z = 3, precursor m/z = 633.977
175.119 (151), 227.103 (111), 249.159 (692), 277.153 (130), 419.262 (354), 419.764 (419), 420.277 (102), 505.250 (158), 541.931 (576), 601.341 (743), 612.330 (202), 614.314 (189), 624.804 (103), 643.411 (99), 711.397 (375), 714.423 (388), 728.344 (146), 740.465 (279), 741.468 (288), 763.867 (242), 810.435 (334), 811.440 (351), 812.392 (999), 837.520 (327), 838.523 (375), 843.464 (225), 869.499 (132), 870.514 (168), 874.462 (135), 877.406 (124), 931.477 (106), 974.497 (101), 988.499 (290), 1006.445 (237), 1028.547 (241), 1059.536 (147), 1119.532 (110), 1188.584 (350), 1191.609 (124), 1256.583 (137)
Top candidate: YIPAAQHLEEAQEC(+57.02)LK (prob. 90%)
Modified residues: carbamidomethylation on C14; Molecular formula: C83H130N22O27S; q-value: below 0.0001; Protein: Centromere/kinetochore protein zw10 homolog (Zw10, G3ILM5); Location: 131-146; Measured neutral mass: 1898.909 Da; Order taken from the database: Y1-I2, A5-Q6, E10-K16
Ions assigned: 249.159 -> a2; 277.153 -> b2; 505.250 -> internal PAAQH; 541.931 -> y14^3; 728.344 -> y12^2; 763.867 -> y13^2; 812.392 -> y14^2; 877.406 -> y7; 1006.445 -> y8; 1119.532 -> y9; 1256.583 -> y10
Apparently also in the isolation window: VRPC(+57.02)VVYGGAEIGQQIR, charge 3, m/z 634.67; its peaks: 175.119 -> y1; 601.341 -> y5; 612.330 -> b5; 711.397 -> b6; 714.423 -> y6; 843.464 -> y7; 874.462 -> b7; 931.477 -> b8; 988.499 -> b9; 1028.547 -> y10; 1059.536 -> b10; 1188.584 -> b11; 1191.609 -> y11

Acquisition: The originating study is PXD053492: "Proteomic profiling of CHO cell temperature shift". The material is from Cricetulus griseus. Sample conditions: strain: CHO-K1 (monoclonal antibody producing); material: cells; medium: SFM-II; treatment: 37 °C (no shift). Proteins were digested with trypsin. Mass spectrometer: Orbitrap Eclipse. Fragmentation method: HCD.